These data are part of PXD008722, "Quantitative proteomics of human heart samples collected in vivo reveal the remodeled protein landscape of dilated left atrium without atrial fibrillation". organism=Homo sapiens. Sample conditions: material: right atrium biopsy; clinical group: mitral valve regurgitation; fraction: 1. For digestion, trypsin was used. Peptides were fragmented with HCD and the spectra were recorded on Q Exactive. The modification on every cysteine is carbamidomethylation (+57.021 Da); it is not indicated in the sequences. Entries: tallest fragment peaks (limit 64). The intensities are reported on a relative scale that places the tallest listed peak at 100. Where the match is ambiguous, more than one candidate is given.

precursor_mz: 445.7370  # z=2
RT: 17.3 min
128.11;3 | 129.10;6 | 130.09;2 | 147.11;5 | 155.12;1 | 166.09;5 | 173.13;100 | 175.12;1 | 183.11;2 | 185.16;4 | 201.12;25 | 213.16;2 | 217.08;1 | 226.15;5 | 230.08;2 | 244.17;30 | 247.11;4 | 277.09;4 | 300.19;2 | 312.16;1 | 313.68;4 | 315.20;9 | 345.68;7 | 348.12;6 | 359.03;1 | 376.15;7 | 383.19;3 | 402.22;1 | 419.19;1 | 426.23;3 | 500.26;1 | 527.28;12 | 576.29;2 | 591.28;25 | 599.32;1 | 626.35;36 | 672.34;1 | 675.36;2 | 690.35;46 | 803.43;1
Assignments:
y_1	147.11
y_2	244.17
y_3	315.20
y_5	591.28
y_6	690.35
y_6(2+)	345.68
y_7	803.43
y_7(2+)	402.22
b_2	201.12
b_3	300.19
y_1-H2O	129.10
y_1-NH3	130.09
y_2-H2O	226.15
y_4-H2O	426.23
y_5-CH4SO	527.28
y_6-CH4SO	626.35
y_6-H2O	672.34
y_6-CH4SO(2+)	313.68
b_2-H2O	183.11
a_2	173.13
internal LV-CO	185.16
internal LV	213.16
internal VM[Oxidation]	247.11
internal M[Oxidation]E	277.09
internal M[Oxidation]EA	348.12
internal VM[Oxidation]E	376.15
Best match: SLVM[Oxidation]EAPK, high
Calculated mass: 889.4579 Da
Mass error: +1.7 ppm
Intensity explained: 93%
Bonds covered: 6 of 7
Protein match: Delta-sarcoglycan (SGCD, Q92629)
Taxon: Homo sapiens